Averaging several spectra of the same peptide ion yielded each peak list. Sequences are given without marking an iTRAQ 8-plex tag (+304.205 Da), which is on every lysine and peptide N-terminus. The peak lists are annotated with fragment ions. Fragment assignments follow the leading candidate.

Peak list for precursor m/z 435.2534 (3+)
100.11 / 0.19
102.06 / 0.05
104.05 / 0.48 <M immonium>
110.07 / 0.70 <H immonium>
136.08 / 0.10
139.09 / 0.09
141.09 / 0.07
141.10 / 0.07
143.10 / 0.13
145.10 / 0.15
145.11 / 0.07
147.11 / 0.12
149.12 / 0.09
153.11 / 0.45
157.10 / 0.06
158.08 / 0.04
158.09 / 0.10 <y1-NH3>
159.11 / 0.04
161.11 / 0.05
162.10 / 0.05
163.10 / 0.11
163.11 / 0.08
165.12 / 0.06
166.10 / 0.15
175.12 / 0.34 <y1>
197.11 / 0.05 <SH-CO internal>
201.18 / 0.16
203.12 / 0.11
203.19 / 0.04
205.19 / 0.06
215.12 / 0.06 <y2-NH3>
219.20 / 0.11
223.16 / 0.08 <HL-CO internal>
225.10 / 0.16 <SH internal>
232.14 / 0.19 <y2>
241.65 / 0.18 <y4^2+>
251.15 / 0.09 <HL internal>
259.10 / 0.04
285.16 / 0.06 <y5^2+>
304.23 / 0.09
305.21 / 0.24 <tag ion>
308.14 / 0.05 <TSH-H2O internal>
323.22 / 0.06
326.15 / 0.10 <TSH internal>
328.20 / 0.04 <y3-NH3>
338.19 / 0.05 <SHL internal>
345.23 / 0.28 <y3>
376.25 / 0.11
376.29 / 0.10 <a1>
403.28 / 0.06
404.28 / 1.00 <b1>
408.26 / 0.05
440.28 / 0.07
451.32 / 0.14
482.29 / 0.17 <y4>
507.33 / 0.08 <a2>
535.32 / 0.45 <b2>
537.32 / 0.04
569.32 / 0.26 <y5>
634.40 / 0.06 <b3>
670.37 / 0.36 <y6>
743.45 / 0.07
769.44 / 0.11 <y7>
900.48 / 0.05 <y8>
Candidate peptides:
1. VMVTSHLGR, probability 99%
Mods: only the fixed ones
Chemical formula: C49[13C]7H98N17[15N]O15S
From protein: Phosphoglycerate kinase (pgk, P0A799)
Protein positions: 54-62
Taxon: Escherichia coli
Order not shown by the fragments: none

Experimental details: Sample: Escherichia coli. Ions fragmented via HCD.